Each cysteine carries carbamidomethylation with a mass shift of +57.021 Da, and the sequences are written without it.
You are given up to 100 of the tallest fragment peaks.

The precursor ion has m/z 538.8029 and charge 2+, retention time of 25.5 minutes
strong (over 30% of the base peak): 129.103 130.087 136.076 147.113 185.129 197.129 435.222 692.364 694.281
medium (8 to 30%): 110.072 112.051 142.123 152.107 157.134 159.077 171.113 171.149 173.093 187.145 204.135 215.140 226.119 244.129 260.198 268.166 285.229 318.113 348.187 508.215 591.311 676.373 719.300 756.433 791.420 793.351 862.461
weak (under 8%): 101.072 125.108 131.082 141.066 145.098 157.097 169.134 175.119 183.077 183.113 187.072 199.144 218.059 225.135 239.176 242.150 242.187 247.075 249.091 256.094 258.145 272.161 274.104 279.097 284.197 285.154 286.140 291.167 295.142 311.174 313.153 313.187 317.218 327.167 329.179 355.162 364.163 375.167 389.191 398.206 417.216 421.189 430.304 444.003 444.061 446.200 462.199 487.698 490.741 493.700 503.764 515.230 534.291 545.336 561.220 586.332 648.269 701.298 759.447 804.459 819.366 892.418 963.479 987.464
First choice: LTAVTGVSGSGK
Posterior probability: 0.99
Modifications: none
Elemental formula: C45H81N13O17
Calculated mass: 1075.5873 Da
Mass error: +3.6 ppm
Intensity explained: 48%
Bonds covered: 10 of 11
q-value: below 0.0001
Protein: UvrABC system protein A (HMPREF9195_02216, A0AA87NSN7)
Position in protein: 529-540
Measured neutral mass: 1075.591 Da
Marked peaks: 147.113 y1 | 204.135 y2 | 291.167 y3 | 348.187 y4 | 435.222 y5 | 534.291 y6 | 591.311 y7 | 692.364 y8 | 791.420 y9 | 862.461 y10 | 215.140 b2 | 129.103 y1-H2O | 130.087 y1-NH3 | 197.129 b2-H2O | 268.166 b3-H2O | 187.145 a2 | 226.119 internal GVS-H2O | 244.129 internal GVS | 258.145 internal VTG | 272.161 internal TAV
Probably mixed in: ASDKMDAVLK, charge 2, m/z 539.29; its peaks: 159.077 b2 | 260.198 y2 | 274.104 b3 | 430.304 y4 | 648.269 b6 | 676.373 y6

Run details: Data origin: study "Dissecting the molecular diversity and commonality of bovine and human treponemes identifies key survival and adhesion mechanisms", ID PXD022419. Conditions of this sample: material: cell pellet. The proteins had been digested by trypsin. Acquisition instrument: Q Exactive.